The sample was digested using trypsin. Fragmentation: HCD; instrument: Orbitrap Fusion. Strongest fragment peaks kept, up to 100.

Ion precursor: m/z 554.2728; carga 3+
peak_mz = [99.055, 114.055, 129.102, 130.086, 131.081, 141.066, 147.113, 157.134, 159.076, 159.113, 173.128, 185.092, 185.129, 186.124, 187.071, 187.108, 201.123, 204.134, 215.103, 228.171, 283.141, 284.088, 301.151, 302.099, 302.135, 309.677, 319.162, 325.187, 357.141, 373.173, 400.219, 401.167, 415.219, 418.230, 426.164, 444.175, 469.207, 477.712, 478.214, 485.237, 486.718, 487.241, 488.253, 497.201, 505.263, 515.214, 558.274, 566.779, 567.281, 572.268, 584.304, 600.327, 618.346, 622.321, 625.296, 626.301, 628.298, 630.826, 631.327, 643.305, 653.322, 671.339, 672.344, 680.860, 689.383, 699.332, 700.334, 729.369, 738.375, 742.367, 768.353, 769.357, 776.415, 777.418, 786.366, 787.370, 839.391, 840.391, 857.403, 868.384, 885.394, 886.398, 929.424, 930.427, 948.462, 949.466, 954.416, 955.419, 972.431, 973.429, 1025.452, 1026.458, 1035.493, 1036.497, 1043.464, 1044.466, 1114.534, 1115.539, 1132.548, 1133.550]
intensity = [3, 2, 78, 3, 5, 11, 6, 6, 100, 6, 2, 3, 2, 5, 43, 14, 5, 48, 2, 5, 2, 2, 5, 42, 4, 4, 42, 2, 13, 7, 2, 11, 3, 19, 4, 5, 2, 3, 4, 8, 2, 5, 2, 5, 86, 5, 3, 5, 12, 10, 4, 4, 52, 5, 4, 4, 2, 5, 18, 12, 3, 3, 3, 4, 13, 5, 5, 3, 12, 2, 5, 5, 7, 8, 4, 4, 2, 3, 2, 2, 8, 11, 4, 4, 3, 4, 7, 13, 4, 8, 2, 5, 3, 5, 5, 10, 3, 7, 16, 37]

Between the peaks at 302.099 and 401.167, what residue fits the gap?
The residue matching the gap of 99.068 is valine (V), residue mass 99.068.

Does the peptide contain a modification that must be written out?
No, there is none to report.

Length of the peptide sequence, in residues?
17 residues long.

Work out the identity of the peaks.
147.113 [y1]; 204.134 [y2]; 319.162 [y3]; 418.230 [y4]; 505.263 [y5]; 618.346 [y6]; 309.677 [y6²⁺]; 689.383 [y7]; 776.415 [y8]; 948.462 [y10]; 1035.493 [y11]; 1132.548 [y12]; 566.779 [y12²⁺]; 630.826 [y13²⁺]; 187.071 [b2]; 302.099 [b3]; 401.167 [b4]; 885.394 [b9]; 972.431 [b10]; 486.718 [b10²⁺]; 1043.464 [b11]; 129.102 [y1-H2O]; 130.086 [y1-NH3]; 186.124 [y2-H2O]; 187.108 [y2-NH3]; 301.151 [y3-H2O]; 302.135 [y3-NH3]; 400.219 [y4-H2O]; 1114.534 [y12-H2O]; 284.088 [b3-H2O]; 954.416 [b10-H2O]; 477.712 [b10-H2O²⁺]; 1025.452 [b11-H2O]; 159.076 [a2]; 373.173 [a4]; 857.403 [a9]; 157.134 [int. AL-CO]; 173.128 [int. LS-CO]; 185.092 [int. PS]; 185.129 [int. AL]; 201.123 [int. LS]; 215.103 [int. DV]; 228.171 [int. VK]; 357.141 [int. PSGD]; 415.219 [int. LSVD]; 444.175 [int. PSGDS]; 515.214 [int. PSGDSA]

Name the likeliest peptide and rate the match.
DADVKPSGDSALSVDGK (confidence 99%)